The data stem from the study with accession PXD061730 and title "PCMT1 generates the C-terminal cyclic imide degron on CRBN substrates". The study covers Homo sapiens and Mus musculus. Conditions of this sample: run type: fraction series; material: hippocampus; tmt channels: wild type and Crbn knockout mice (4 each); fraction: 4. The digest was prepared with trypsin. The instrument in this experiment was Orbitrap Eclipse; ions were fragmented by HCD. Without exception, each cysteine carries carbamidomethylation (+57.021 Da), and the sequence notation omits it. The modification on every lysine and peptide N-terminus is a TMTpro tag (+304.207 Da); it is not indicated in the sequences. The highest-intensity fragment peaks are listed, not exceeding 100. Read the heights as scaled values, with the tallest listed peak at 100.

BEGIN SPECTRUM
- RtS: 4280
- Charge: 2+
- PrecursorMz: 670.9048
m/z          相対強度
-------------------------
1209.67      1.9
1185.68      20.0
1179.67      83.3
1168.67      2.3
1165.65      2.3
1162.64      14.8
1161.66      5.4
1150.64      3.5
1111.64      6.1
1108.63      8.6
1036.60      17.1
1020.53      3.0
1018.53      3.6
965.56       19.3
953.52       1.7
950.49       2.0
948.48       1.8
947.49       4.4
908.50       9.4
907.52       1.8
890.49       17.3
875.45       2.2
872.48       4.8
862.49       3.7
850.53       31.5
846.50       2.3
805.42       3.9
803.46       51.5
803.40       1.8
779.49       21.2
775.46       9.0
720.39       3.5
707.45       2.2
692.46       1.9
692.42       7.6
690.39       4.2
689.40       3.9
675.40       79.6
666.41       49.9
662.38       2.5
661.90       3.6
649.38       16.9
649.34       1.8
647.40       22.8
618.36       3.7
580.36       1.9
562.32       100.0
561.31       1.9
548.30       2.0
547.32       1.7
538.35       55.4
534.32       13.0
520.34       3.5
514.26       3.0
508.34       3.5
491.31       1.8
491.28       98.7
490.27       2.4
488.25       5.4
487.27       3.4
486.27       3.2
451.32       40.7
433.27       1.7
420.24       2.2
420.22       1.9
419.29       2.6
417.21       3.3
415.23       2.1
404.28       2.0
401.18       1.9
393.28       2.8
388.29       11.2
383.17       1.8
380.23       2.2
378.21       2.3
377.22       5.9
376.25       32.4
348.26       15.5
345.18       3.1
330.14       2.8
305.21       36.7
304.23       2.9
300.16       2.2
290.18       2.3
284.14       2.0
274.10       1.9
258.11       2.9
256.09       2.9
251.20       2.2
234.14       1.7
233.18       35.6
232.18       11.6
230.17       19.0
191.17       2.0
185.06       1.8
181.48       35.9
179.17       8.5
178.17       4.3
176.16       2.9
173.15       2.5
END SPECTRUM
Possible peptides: {"ADAIQSK": "99%"}
Theoretical neutral mass: 1339.7957 Da; Explained intensity: 61%; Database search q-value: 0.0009; Species: Mus musculus; Measured neutral mass: 1339.795 Da; Order taken from the database: none
Peak assignments: 300.16 [int. DAI], 305.21 [tag ion], 348.26 [a1], 376.25 [b1], 451.32 [y1], 491.28 [b2], 520.34 [y2-H2O], 534.32 [a3], 538.35 [y2], 562.32 [b3], 647.40 [a4], 649.38 [y3-NH3], 661.90 [precursor-H2O(2+)], 666.41 [y3], 675.40 [b4], 775.46 [a5], 779.49 [y4], 803.46 [b5], 850.53 [y5], 862.49 [a6], 872.48 [b6-H2O], 890.49 [b6], 965.56 [y6]